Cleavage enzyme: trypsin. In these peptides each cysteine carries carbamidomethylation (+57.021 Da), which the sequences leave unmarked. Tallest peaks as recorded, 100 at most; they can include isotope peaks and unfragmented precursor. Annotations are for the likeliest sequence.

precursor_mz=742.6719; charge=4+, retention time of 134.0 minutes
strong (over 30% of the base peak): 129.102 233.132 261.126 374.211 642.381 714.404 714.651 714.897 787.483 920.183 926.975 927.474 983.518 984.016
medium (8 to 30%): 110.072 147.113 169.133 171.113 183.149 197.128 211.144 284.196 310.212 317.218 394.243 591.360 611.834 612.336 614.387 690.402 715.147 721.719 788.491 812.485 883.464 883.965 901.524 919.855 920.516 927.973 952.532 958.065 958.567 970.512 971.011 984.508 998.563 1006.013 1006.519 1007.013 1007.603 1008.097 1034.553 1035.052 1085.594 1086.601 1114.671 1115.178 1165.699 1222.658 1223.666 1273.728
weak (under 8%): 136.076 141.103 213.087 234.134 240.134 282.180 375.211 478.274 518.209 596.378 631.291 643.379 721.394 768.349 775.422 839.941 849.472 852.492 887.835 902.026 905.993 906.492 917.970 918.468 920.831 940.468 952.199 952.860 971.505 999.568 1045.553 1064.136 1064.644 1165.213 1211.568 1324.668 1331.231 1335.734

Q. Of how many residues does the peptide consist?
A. 27 amino acid residues.

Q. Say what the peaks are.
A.
  478.274 y4+
  591.360 y5+ +L
  787.483 y7+ +PV
  394.243 y7++
  901.524 y16++
  958.065 y17++ +L
  1007.603 y18++ +V
  1064.136 y19++ +L
  1114.671 y20++ +T
  1165.213 y21++ +T
  919.855 y25+++
  952.199 y26+++ +P
  714.404 y26++++
  211.144 b2+ +IP
  775.422 b15++
  905.993 b17++ +NF
  183.149 a2+
  714.651 y26++++ isotope
  714.897 y26++++ 2nd isotope
  715.147 y26++++ 3rd isotope
  788.491 y7+ isotope
  902.026 y16++ isotope
  906.492 b17++ isotope
  920.183 y25+++ isotope
  920.516 y25+++ 2nd isotope
  952.532 y26+++ isotope
  952.860 y26+++ 2nd isotope
  958.567 y17++ isotope
  1008.097 y18++ isotope
  1064.644 y19++ isotope
  1115.178 y20++ isotope

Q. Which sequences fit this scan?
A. IPPDSETTLVLVGRANFLEKPVLGFVR 99%